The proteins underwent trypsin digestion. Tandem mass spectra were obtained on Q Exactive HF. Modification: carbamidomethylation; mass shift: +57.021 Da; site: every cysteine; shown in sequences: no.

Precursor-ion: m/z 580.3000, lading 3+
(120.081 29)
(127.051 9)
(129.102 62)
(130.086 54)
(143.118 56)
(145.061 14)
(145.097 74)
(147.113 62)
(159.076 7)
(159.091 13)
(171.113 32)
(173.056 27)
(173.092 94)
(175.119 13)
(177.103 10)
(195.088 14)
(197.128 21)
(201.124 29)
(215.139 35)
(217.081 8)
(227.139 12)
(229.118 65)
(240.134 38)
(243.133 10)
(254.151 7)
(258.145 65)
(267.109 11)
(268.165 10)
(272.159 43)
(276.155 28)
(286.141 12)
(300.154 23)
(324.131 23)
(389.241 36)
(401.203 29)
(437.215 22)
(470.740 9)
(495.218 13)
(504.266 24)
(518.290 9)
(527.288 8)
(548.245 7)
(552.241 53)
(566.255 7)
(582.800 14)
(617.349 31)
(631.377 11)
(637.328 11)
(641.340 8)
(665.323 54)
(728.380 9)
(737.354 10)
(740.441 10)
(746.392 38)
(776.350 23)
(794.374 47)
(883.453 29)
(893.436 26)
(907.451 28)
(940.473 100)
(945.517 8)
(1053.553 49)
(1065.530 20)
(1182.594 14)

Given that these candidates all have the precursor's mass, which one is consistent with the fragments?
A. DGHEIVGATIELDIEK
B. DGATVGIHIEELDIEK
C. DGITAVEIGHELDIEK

The answer is C. The counts of b and y ions that match are 8 for A, 7 for B and 15 for C.

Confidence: high
Peak assignments: 129.102: y1-H2O, 130.086: y1-NH3, 145.061: a2, 147.113: y1, 173.056: b2, 254.151: int GIT-H2O, 258.145: a3, 272.159: int GIT, 276.155: y2, 286.141: b3, 300.154: int AVE, 324.131: int GHE, 389.241: y3, 401.203: int TAVE, 437.215: int EIGH, 470.740: y8^2+, 495.218: int HELD, 504.266: y4, 527.288: y9^2+, 582.800: y10-H2O^2+, 617.349: y5, 641.340: y11^2+, 728.380: y6-H2O, 746.392: y6, 883.453: y7, 940.473: y8, 1053.553: y9, 1182.594: y10